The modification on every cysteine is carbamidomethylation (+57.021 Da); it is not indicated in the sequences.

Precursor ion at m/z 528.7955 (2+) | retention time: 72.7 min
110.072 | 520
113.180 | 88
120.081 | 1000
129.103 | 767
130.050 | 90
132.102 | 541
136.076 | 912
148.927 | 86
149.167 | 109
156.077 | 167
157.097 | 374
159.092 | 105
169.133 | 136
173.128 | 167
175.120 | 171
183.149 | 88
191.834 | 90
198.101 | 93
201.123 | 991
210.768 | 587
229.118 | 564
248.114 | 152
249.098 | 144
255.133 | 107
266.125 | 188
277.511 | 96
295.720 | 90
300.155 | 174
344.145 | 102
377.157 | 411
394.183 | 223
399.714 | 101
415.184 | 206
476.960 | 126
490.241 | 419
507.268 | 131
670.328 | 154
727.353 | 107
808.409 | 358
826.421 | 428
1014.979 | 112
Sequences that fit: {"QHQLYVGVL": "98%"}
Modifications: none
Error: +0.1 ppm
Intensity explained: 40%
Backbone bonds with an ion: 6 of 8
From protein: N(G),N(G)-dimethylarginine dimethylaminohydrolase 1 (DDAH1, O94760)
Residues: 46-54
Observed mass: 1055.576 Da
Specificity: one end was not made by the enzyme
Residues whose order the peaks leave open: Q1-H2, V6-G7
Assignments: 110.072 (Imm-H); 132.102 (y1); 136.076 (Imm-Y); 248.114 (b2-H2O); 249.098 (b2-NH3); 266.125 (b2); 377.157 (b3-NH3); 394.183 (b3); 490.241 (b4-NH3); 507.268 (b4); 670.328 (b5); 808.409 (b7-H2O); 826.421 (b7)

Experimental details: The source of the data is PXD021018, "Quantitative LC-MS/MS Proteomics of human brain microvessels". Source species: Homo sapiens. Experimental condition: material: brain microvessels; extract: tryptic peptides (FASP). Digested with trypsin. Instrument used: Q Exactive HF. Fragmentation used: HCD.